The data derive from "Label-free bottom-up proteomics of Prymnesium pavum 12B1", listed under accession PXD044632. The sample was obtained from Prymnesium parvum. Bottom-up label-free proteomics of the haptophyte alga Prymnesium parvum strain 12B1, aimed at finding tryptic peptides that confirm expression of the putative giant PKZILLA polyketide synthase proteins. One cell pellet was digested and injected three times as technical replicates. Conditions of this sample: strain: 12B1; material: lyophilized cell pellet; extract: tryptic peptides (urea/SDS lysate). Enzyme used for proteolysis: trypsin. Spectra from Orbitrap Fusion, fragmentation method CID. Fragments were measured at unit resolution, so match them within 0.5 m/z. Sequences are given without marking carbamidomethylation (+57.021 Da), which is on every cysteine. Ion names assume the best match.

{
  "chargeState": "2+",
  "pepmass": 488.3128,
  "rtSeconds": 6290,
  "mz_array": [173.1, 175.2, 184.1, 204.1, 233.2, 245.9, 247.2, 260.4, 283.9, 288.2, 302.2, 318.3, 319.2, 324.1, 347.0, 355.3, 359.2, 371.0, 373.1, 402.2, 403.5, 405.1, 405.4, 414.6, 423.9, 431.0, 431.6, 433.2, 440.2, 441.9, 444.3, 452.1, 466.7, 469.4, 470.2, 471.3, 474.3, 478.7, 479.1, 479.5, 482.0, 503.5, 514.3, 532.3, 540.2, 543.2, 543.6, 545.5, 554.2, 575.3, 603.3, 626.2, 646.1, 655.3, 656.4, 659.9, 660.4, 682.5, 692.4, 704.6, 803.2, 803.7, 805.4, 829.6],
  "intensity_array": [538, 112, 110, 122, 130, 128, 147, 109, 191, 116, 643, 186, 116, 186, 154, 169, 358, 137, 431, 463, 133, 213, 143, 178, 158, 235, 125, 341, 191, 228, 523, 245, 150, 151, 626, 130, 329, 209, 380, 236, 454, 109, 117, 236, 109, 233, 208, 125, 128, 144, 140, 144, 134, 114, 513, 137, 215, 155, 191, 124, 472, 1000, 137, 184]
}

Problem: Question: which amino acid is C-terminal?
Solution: Lysine (K).

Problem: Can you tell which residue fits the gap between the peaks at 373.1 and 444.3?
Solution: A residue mass of 71.0, that of alanine (A), matches the observed gap of 71.2.

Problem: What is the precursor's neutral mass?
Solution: 974.611 Da, obtained as 2 × (m/z − 1.00728).

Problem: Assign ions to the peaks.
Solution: 260.4 is y2 +LK, 373.1 is y3 +L, 444.3 is y4 +A, 543.2 is y5 +V, 656.4 is y6 +L, 803.7 is y7 +F, 402.2 is y7++, 173.1 is b2 +AT, 433.2 is b4 +FL, 532.3 is b5 +V, 603.3 is b6 +A, 829.6 is b8 +LL, 355.3 is y3-H2O, 302.2 is b3-H2O, 514.3 is b5-H2O, 479.1 is parent-H2O++

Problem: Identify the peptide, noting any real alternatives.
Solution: ATFLVALLK 0.99

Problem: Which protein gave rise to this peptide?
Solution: Coatomer subunit gamma (AB1Y20_008390, A0AB34IQC3), residues 558 to 566.

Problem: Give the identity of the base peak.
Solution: The peak at m/z 803.7 belongs to y7, i.e. the last 7 residues (FLVALLK), charge 1+.